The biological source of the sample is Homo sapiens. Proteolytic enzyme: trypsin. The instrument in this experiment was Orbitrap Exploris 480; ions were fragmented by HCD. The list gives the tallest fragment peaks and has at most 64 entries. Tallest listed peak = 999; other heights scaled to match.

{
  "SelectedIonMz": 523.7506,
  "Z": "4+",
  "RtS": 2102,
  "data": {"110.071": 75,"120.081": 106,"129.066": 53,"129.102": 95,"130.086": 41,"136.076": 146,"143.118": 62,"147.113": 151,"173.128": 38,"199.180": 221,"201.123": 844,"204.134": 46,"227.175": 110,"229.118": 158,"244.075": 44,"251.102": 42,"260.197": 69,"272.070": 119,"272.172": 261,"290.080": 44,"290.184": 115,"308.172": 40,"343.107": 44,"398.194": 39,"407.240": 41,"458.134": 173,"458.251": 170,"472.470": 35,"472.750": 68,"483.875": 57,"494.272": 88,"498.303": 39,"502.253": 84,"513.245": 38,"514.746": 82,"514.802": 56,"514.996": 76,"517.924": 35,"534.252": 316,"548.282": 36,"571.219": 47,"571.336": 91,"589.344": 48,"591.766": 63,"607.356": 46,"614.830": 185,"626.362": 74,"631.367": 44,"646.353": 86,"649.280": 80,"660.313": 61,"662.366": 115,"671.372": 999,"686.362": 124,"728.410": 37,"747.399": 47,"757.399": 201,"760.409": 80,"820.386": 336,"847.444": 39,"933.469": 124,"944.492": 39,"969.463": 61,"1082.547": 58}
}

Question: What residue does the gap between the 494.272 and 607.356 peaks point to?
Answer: Gap of 113.084 observed, consistent with residue mass 113.084 for leucine or isoleucine (L/I).

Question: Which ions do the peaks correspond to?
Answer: 110.071 (imm. H), 120.081 (imm. F), 129.102 (y1-H2O), 130.086 (y1-NH3), 136.076 (imm. Y), 143.118 (a2), 147.113 (y1), 308.172 (b3), 407.240 (b4), 494.272 (b5), 502.253 (y8-CH4SO 2+), 513.245 (b10 2+), 534.252 (y8 2+), 548.282 (y4), 589.344 (b6-H2O), 591.766 (y9 2+), 607.356 (b6), 649.280 (y10 2+)

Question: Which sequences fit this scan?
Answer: GLHVSLSTDDPM(+15.99)QFHYTK (99%)
Probable second peptide in the scan: DIIRQPSEEEIIK/3 at m/z 523.95, with 229.118 (b2), 260.197 (y2), 498.303 (b4), 626.362 (b5), 631.367 (y5), 760.409 (y6), 847.444 (y7), 944.492 (y8)